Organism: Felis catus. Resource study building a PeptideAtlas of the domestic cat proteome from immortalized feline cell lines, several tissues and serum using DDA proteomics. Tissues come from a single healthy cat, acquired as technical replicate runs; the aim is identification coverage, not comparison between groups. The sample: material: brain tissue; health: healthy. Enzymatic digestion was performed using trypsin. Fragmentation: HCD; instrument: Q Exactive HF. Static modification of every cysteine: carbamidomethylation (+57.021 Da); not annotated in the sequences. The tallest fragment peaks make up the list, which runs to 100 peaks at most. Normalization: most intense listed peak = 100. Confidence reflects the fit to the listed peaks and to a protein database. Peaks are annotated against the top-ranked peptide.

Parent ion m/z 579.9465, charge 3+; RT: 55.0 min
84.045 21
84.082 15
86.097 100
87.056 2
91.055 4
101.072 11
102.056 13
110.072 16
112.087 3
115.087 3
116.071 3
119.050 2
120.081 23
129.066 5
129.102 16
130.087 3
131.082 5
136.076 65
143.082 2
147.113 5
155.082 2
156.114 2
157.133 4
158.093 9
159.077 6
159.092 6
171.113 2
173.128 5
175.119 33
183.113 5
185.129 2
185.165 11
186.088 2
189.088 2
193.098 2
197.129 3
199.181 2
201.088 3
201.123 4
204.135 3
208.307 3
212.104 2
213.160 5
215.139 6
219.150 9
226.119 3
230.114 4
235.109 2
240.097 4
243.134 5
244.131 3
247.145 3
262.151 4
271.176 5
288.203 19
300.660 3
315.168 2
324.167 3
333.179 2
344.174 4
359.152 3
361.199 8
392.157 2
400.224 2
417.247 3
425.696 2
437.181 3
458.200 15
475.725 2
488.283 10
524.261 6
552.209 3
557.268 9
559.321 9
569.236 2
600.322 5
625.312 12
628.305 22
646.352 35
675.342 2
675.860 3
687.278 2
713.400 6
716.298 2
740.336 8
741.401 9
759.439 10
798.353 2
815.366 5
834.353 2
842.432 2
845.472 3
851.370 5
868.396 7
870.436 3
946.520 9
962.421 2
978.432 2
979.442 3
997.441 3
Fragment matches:
84.045  imm(E-H2O)
86.097  imm(L/I)
101.072  imm(Q)
102.056  imm(E)
112.087  imm(R-NH3)
136.076  imm(Y)
157.133  int AL-CO
158.093  y(1)-NH3
159.092  imm(W)
171.113  int VA
175.119  y(1)
185.129  int AL
215.139  int LE-CO
243.134  int LE
344.174  y(2)-NH3
361.199  y(2)
425.696  y(6)-H2O^2
458.200  b(4)
524.261  y(3)
557.268  b(5)
625.312  y(4)
628.305  b(6)
740.336  y(5)
842.432  a(8)
851.370  y(6)-NH3
868.396  y(6)
870.436  b(8)
997.441  y(7)
Best match: GREDVALEQDTYWR (0.99)
PTMs: none | Theoretical neutral mass: 1736.8118 Da | Precursor mass error: +3.4 ppm | Explained intensity: 51% | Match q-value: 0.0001 | Taxon: Felis catus | Precursor neutral mass: 1736.818 Da | Order taken from the database: G1-D4